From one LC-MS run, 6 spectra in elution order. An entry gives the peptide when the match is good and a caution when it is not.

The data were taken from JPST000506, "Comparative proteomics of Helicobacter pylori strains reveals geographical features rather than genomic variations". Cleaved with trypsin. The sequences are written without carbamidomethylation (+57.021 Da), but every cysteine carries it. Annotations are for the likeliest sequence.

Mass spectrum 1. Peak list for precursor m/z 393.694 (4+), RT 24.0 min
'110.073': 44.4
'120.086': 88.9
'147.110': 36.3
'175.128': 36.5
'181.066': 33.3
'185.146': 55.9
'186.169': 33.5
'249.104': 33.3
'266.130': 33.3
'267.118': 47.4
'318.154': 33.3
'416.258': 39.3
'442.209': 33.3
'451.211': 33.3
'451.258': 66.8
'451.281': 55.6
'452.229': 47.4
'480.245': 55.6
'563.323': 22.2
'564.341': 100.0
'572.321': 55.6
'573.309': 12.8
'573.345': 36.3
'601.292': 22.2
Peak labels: nothing assigned
Proposed peptides: unassigned

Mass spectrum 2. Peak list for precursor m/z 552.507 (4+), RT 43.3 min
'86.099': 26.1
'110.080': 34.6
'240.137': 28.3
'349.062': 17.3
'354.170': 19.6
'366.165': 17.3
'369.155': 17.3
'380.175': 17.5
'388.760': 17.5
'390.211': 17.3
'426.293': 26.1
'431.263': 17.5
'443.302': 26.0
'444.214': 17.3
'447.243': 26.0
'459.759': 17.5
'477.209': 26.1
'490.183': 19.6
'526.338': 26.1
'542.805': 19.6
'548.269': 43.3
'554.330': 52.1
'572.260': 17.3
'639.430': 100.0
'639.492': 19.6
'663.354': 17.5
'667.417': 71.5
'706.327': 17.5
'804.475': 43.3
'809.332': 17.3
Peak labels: nothing assigned
Proposed peptides: no peptide assigned

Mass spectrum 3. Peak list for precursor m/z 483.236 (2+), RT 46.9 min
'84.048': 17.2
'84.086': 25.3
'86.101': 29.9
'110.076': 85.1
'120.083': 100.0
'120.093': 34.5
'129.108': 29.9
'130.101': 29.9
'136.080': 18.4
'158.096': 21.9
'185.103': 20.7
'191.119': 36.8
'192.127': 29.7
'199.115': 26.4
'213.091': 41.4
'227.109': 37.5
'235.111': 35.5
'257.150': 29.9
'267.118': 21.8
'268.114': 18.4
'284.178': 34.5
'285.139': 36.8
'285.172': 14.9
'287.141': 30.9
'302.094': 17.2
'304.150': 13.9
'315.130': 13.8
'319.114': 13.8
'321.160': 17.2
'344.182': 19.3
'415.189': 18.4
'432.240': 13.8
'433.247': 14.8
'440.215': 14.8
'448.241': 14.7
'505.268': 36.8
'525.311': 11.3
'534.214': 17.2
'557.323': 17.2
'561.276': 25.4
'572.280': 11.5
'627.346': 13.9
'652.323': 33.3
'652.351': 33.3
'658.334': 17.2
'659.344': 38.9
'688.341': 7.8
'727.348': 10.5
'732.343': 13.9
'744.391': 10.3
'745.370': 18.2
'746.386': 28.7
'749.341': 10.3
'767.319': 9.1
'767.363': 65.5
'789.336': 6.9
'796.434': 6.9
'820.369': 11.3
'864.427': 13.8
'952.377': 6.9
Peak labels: y5 505.268, y6 +F 652.351, y7 +D 767.363, y8 +P 864.427, immonium F 120.083
Proposed peptides:
* TPDFGSSVR (confidence 80%)

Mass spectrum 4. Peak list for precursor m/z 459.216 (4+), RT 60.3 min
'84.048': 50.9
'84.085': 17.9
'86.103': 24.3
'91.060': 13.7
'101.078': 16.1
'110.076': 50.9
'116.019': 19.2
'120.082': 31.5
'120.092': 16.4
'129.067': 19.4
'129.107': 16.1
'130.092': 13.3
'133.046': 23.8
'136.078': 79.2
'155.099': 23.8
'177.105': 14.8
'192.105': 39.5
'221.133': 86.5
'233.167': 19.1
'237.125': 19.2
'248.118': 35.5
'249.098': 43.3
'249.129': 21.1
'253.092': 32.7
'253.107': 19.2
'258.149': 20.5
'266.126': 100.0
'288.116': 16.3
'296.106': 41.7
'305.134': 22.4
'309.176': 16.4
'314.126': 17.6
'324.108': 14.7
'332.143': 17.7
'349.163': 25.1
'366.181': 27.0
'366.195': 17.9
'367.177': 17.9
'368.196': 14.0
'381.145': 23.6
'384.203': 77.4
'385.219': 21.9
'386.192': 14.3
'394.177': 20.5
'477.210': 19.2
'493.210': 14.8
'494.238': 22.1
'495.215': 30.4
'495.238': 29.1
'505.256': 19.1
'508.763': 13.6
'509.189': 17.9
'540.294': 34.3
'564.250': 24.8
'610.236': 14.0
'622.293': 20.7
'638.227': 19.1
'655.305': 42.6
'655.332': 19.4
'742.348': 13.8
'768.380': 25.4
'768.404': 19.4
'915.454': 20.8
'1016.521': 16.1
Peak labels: y4 540.294, y5 +D 655.305, y6 +L 768.404, y7 +F 915.454, y8 +T 1016.521, y8++ 508.763, b2 +HQ 266.126, b3 +T 367.177, b4 +Q 495.238, b4++ 248.118, y2-NH3 258.149, y3-H2O 385.219, b2-NH3 249.098, b3-H2O 349.163, b5-NH3 638.227, internal-LDH 366.181, internal-LDHQ 494.238, immonium F 120.082, immonium Y 136.078
Proposed peptides:
* HQTQCYTFLDHQQK (confidence 85%)
Backbone bonds with an ion: 8 of 13

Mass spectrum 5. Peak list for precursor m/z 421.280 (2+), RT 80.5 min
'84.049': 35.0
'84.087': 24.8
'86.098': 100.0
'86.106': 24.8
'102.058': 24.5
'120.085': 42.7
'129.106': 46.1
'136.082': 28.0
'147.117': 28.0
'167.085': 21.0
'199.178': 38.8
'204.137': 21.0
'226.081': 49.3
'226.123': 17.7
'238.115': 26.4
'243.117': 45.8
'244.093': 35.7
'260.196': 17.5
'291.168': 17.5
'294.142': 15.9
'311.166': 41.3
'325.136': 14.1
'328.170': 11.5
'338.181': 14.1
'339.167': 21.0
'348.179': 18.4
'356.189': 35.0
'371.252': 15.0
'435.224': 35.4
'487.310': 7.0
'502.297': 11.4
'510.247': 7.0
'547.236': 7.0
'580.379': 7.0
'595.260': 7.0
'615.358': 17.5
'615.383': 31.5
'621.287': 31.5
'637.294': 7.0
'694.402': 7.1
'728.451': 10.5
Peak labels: nothing assigned
Proposed peptides: not identified

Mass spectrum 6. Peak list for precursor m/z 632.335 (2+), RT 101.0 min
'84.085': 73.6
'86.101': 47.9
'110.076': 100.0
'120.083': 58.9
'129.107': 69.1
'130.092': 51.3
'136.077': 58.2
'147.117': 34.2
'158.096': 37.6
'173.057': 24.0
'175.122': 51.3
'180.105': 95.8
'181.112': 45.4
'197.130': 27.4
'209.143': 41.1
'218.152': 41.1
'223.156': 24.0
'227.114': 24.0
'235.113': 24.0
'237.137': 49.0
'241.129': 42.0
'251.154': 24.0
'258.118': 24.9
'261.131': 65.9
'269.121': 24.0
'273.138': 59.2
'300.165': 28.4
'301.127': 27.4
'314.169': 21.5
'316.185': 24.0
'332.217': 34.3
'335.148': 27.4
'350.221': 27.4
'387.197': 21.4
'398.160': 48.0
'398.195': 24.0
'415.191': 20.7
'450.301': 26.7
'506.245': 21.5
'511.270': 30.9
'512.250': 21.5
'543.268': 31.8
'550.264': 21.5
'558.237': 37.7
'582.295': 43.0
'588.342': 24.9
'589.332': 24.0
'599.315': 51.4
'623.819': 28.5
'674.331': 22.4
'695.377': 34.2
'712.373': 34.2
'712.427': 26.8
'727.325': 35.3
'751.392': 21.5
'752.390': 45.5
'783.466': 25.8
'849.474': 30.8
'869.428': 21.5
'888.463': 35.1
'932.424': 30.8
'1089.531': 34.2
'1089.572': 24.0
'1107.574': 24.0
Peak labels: y1 +R 175.122, y7 849.474, y9 +EE 1107.574, b3 +REE 415.191, b5 +IA 599.315, b5++ 300.165, b9 1089.572, y1-NH3 158.096, b2-NH3 269.121, b3-NH3 398.160, b5-NH3 582.295, b6-NH3 695.377, a3 387.197, parent-NH3++ 623.819, immonium Y 136.077
Proposed peptides:
* REEIALVYDR (confidence 30%)